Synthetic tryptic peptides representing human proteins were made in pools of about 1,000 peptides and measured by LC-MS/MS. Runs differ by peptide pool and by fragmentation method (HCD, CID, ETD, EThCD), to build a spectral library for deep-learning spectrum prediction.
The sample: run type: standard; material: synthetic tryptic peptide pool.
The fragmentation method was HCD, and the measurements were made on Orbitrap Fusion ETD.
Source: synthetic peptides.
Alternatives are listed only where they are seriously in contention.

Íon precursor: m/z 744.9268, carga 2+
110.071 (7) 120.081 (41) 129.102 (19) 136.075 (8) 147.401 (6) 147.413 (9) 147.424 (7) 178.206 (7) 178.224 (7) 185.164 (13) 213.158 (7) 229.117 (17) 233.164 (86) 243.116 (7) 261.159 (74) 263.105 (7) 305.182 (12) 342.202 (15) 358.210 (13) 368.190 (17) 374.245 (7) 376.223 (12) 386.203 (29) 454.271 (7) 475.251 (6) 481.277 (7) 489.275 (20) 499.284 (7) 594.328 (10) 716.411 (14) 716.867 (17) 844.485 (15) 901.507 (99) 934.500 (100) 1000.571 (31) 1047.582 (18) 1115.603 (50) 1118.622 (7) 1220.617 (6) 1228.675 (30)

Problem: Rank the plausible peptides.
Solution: FLLDVGGAQVLATGK - firm, 99%

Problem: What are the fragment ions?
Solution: 120.081 is imm. F; 129.102 is y1-H2O; 185.164 is int(VL-CO); 213.158 is int(VL); 229.117 is int(LD); 233.164 is a2; 261.159 is b2; 305.182 is y3; 342.202 is int(LLD); 358.210 is y4-H2O; 374.245 is b3; 376.223 is y4; 489.275 is b4; 716.411 is y7; 844.485 is y9; 901.507 is b9; 1000.571 is b10; 1115.603 is y12; 1228.675 is y13

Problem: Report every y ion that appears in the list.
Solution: y3, y4, y7, y9, y12 and y13.

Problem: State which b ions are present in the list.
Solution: b2, b3, b4, b9 and b10.

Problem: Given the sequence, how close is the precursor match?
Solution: The m/z should be 744.9247 in theory, so the error is +2.9 ppm.

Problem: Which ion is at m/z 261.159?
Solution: Ion b2 is the peak at m/z 261.159: the first 2 residues (FL), charge 1+.